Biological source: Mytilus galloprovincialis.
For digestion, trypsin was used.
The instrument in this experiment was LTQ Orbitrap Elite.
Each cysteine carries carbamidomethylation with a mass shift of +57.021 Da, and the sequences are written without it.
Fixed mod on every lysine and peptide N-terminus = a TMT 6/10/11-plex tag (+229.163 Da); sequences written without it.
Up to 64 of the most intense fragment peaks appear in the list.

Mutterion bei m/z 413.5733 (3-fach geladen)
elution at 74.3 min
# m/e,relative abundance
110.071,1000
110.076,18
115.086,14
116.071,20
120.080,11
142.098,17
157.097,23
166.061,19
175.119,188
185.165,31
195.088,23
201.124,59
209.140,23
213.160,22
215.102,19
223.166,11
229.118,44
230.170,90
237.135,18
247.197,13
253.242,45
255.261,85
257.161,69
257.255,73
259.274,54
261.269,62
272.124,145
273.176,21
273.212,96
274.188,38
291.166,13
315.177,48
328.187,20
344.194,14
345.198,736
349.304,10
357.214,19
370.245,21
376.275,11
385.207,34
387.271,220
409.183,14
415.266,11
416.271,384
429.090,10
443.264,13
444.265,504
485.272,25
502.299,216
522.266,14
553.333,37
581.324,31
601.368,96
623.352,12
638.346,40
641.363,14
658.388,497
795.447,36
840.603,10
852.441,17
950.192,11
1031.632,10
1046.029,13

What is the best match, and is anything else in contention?
DVHGVDLVR (secure, 99%)

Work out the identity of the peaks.
175.119 y1; 274.188 y2; 387.271 y3; 502.299 y4; 601.368 y5; 658.388 y6; 795.447 y7; 345.198 b1; 444.265 b2; 581.324 b3; 291.166 b3++; 638.346 b4; 852.441 b6; 257.161 y2-NH3; 370.245 y3-NH3; 485.272 y4-NH3; 641.363 y6-NH3; 416.271 a2; 553.333 a3; 157.097 int(GV); 185.165 int(LV-CO); 195.088 int(HG); 201.124 int(DL-CO); 209.140 int(VH-CO); 213.160 int(LV); 215.102 int(VD); 229.118 int(DL); 237.135 int(VH); 272.124 int(GVD); 328.187 int(VDL); 385.207 int(GVDL); 409.183 int(HGVD); 110.071 imm. H; 230.170 tag ion

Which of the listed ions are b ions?
b1, b2, b3, b4 and b6.

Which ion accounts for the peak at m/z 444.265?
At m/z 444.265: b2, corresponding to the first 2 residues (DV), charge 1+.